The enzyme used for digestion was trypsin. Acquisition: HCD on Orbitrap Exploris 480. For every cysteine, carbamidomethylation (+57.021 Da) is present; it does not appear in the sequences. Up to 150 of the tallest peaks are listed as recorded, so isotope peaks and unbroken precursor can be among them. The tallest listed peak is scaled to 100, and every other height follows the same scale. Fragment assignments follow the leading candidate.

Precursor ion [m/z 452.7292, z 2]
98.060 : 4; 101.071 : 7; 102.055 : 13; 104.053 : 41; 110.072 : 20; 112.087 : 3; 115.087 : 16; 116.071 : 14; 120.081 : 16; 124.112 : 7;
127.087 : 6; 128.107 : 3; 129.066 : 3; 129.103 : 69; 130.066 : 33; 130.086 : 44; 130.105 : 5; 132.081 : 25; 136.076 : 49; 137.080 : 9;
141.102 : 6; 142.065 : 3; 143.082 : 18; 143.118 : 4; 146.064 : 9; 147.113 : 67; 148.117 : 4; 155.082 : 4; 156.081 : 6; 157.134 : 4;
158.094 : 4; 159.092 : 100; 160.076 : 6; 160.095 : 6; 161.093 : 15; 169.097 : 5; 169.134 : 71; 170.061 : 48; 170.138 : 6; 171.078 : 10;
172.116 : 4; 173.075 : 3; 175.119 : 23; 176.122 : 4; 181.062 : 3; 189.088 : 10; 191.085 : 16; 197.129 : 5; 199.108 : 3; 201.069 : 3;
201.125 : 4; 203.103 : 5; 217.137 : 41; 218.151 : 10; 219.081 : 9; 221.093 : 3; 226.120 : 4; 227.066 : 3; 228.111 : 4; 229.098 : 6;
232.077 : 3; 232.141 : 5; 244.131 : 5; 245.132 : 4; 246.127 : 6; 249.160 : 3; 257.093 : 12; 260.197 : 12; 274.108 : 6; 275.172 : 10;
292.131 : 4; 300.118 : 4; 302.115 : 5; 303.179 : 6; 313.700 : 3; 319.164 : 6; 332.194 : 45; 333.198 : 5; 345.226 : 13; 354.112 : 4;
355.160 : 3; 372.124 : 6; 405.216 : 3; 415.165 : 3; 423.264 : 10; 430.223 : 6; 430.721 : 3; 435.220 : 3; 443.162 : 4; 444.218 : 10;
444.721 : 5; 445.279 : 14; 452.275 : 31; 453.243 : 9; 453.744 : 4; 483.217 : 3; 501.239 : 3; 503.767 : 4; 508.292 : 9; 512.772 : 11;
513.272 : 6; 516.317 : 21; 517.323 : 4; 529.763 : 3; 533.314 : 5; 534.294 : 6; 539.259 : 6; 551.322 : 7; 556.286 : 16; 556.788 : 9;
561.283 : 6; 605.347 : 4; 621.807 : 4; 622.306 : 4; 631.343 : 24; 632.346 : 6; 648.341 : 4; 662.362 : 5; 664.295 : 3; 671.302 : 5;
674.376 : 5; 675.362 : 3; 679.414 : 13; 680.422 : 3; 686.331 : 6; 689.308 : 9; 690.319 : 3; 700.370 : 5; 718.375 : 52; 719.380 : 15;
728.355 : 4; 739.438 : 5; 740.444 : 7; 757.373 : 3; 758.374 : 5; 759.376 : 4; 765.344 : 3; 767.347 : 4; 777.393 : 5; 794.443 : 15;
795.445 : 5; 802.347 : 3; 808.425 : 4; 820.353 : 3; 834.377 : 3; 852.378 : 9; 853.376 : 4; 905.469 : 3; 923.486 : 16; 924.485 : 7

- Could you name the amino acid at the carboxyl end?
  The residue is lysine (K).

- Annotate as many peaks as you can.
  129.103 = y1-H2O, 130.086 = y1-NH3, 130.105 = y1-H2O M+1, 147.113 = y1, 148.117 = y1 M+1, 159.092 = imm. W, 160.095 = imm. W M+1, 201.125 = y2-NH3, 218.151 = y2, 246.127 = a2, 275.172 = y3, 332.194 = y4, 333.198 = y4 M+1, 444.218 = precursor-NH3^2+, 444.721 = precursor-NH3^2+ M+1, 445.279 = y5, 516.317 = y6, 517.323 = y6 M+1, 631.343 = y7, 632.346 = y7 M+1, 700.370 = y8-H2O, 718.375 = y8, 719.380 = y8 M+1

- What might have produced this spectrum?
  WSDAIGGAK
Posterior probability: 99%

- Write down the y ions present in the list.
  y1, y2, y3, y4, y5, y6, y7 and y8.

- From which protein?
  Methionine--tRNA ligase, cytoplasmic (BmMRS, A0A0D6A6H2), residues 164 to 172; number of other genes with the same peptide: 1.

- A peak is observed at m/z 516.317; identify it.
  The signal at m/z 516.317 is annotated y6: the last 6 residues (AIGGAK), charge 1+.

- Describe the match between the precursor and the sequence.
  theoretical_mz=452.7298; error=-1.3 ppm.